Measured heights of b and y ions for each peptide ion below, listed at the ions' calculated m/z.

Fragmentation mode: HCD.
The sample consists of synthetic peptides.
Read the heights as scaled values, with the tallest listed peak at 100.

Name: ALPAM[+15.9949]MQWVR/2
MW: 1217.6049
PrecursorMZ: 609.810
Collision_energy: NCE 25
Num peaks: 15
175.119 5 y1
185.128 4 b2
274.187 1 y2
282.181 1 b3
353.218 1 b4
433.704 1 y6^2+
460.267 1 y3
469.223 1 y7^2+
517.749 100 y8^2+
574.291 3 y9^2+
588.325 2 y4
719.366 2 y5
866.401 4 y6
937.438 2 y7
1034.491 11 y8

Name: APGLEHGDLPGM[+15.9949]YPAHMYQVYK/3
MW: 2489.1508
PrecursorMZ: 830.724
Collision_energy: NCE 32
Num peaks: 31
147.113 78 y1
169.097 41 b2
226.119 30 b3
310.176 84 y2
339.203 20 b4
389.180 13 b8^2+
409.245 18 y3
468.245 13 b5
484.737 21 y7^2+
522.759 31 b11^2+
537.303 17 y4
568.781 26 y9^2+
596.277 45 b12^2+
605.304 32 b6
650.313 39 y10^2+
700.366 31 y5
777.353 45 b8
800.868 24 y13^2+
857.410 22 y14^2+
890.437 100 b9
895.903 14 b17^2+
943.434 27 y16^2+
968.466 21 y7
987.489 15 b10
1011.964 17 y17^2+
1039.503 24 y8
1041.464 57 b19^2+
1044.511 60 b11
1090.998 16 b20^2+
1136.556 79 y9
1191.546 43 b12

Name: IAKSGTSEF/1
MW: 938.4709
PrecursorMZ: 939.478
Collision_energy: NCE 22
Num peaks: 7
400.255 20 b4
558.325 30 b6
627.262 38 y6
645.357 34 b7
755.357 62 y7
774.399 100 b8
826.394 17 y8

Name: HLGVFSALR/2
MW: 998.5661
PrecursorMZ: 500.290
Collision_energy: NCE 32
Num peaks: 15
175.119 8 y1
251.150 49 b2
288.203 1 y2
308.172 3 b3
359.240 1 y3
407.240 3 b4
446.272 3 y4
554.309 1 b5
593.341 11 y5
641.341 1 b6
692.409 6 y6
712.378 2 b7
749.430 100 y7
825.462 1 b8
862.515 38 y8